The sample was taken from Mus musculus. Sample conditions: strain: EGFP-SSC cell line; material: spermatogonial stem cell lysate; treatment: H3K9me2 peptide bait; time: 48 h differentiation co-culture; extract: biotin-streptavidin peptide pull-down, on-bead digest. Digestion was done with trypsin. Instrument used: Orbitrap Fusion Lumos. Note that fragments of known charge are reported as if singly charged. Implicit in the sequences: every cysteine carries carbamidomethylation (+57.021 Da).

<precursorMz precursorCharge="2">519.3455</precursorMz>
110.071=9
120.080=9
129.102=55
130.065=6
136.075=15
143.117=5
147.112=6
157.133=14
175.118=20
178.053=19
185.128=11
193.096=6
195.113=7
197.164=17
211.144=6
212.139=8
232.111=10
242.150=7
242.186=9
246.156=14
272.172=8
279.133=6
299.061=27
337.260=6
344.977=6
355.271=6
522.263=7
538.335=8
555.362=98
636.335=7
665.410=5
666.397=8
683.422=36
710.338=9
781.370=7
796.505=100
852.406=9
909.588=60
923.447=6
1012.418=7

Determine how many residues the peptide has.
It has 9 residues.

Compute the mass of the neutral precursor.
1036.676 Da; that is (m/z − 1.00728) times 2.

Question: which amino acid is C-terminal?
Arginine [R].

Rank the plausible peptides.
KLLQPLVAR, probability 99%

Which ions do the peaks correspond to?
175.118 [y1], 246.156 [y2], 555.362 [y5], 683.422 [y6], 796.505 [y7], 909.588 [y8], 242.186 [b2], 355.271 [b3], 538.335 [y5-17], 666.397 [y6-17], 337.260 [b3-18], 211.144 [internal PL], 242.150 [internal LQ]

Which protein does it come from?
ATP-dependent RNA helicase DDX51 (Ddx51, Q6P9R1), residues 610 to 618.